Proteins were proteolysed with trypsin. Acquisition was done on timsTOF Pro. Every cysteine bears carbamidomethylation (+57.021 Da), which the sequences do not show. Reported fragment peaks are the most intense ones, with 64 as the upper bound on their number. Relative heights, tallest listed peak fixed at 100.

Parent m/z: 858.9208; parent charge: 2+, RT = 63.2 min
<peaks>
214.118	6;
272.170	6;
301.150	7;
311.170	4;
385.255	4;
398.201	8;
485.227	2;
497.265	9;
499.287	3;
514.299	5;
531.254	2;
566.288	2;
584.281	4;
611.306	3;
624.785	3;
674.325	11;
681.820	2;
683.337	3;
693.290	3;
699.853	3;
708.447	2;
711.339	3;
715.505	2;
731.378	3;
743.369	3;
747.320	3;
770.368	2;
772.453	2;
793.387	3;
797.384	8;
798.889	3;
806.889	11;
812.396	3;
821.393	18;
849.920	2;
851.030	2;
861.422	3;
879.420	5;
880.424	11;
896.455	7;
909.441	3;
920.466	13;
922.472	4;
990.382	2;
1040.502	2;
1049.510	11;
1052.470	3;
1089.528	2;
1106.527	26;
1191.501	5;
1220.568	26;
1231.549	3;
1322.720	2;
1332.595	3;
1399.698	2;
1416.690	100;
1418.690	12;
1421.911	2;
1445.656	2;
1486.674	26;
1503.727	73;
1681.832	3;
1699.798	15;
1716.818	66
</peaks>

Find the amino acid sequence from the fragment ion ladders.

Since the precursor at m/z 858.9208 has charge 2+, its neutral mass is 1715.827 Da.

y ladder (C-terminus first), start = water + proton (19.018):
y2 272.170: +253.152 = a gap, perhaps P + R
y3 385.255: +113.085 = L/I
y4 514.299: +129.044 = E
y5 674.325: +160.026 = C(+57.02)
y6 821.393: +147.068 = F
y7 920.466: +99.073 = V
y8 1049.510: +129.044 = E
y9 1106.527: +57.017 = G
y10 1220.568: +114.041 = N
y12 1416.690: +196.122 = a gap, perhaps P + V
y13 1503.727: +87.037 = S
From the final y ion to the full peptide (MH+): 213.11 = a gap, perhaps G + R, or N + V

From a start of one proton (1.007), the b ions read from the N-terminal end:
b2 214.118: +213.111 = a gap, perhaps G + R, or N + V
b3 301.150: +87.032 = S
b4 398.201: +97.051 = P
b5 497.265: +99.064 = V
b6 611.306: +114.041 = N
b ion 797.384: +186.078 = a gap, perhaps W, or A + D, or E + G
b ion 896.455: +99.071 = V
b ion 1332.595: +436.140 = unidentified residues
How far from the last b ion to MH+ minus water? 366.23 = unidentified residues

That gives [213.111]SPVNGEVFCEL[253.152]; these steps do not settle the rest. Read L as L or I.

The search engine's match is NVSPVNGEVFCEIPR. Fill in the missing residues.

- NV: calculated 213.111, observed 213.111
- PR: calculated 253.154, observed 253.152
The peptide's calculated mass is 1715.830 Da.

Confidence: 0.99
Peak labels:
1416.690 → y(12)
1503.727 → y(13)
1486.674 → y(13)-NH3
1106.527 → y(9)
1220.568 → y(10)
821.393 → y(6)
920.466 → y(7)
1049.510 → y(8)
674.325 → y(5)
497.265 → b(5)
398.201 → b(4)
797.384 → b(8)
301.150 → b(3)
896.455 → b(9)
272.170 → y(2)
214.118 → b(2)
514.299 → y(4)
879.420 → b(9)-NH3
311.170 → internal PVN
385.255 → y(3)
611.306 → b(6)
793.387 → y(14)-NH3^2
1332.595 → b(12)
743.369 → y(13)-H2O^2
699.853 → y(12)-H2O^2
1445.656 → b(13)
849.920 → precursor-H2O^2